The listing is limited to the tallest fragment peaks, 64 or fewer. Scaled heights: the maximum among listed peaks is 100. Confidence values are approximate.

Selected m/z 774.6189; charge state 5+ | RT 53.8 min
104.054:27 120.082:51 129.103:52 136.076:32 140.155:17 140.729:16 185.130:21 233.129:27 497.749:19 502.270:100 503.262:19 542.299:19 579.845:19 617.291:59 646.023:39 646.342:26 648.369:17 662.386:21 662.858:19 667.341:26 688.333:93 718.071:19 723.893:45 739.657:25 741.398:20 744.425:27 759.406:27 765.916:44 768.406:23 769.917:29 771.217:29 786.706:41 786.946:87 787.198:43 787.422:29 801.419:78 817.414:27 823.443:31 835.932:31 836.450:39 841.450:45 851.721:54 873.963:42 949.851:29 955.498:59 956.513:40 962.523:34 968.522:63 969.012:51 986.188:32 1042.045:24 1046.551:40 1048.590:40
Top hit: SYIDKARELGEALAQTPEIQSIKAAEAAILADPETR
Assignment confidence: 0.90
Alternative assignments: -
PTMs: none
Chemical formula: C168H278N46O58
Precursor neutral mass: 3868.058 Da
Order not shown by the fragments: S1-A12, P17-I29, P33-R36
Fragment assignments: y4 502.270 | y5 617.291 | y6 688.333 | y7 801.419 | b12 2+ 667.341 | b13 2+ 723.893 | b14 2+ 759.406 | b15 2+ 823.443 | b16 2+ 873.963 | y9-NH3 968.522 | b7-NH3 817.414 | p-NH3 5+ 771.217 | imm. Y 136.076

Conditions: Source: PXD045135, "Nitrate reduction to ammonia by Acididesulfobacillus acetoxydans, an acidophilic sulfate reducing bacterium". Sample species: Acididesulfobacillus acetoxydans. Sample details: strain: DSM 29876; material: cells; medium: anoxic basal medium with glycerol and yeast extract; time: mid-exponential phase; treatment: sulfate as electron acceptor (20 mM sulfate). Enzymatic digestion was performed using trypsin. Acquired on Orbitrap Exploris 480 with HCD.